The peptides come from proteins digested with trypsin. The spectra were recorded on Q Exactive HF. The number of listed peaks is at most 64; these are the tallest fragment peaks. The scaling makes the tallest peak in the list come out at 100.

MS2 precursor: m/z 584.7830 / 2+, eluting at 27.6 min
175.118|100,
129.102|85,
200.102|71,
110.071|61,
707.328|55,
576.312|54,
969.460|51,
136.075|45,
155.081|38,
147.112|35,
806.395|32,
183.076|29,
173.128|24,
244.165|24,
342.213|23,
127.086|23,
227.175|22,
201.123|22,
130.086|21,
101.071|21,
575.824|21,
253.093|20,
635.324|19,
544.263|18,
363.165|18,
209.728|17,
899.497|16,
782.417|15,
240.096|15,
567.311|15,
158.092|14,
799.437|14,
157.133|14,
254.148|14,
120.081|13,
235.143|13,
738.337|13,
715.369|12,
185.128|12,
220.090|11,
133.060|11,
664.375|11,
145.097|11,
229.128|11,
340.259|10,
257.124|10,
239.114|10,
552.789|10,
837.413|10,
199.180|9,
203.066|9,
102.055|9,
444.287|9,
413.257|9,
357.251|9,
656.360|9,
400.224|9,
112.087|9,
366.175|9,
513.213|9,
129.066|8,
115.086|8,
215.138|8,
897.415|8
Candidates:
  AQYVYTMHR	99%
Mods: none
Error: +1.7 ppm
Intensity explained: 38%
Cleavages seen: 5 of 8
Observed mass: 1167.551 Da
Assignments: imm Q 101.071; imm H 110.071; imm R-17 112.087; imm Y 136.075; y_1-17 158.092; y_1 175.118; b_2-17 183.076; b_2 200.102; b_3 363.165; y_4 544.263; y_5 707.328; y_6 806.395; y_7 969.460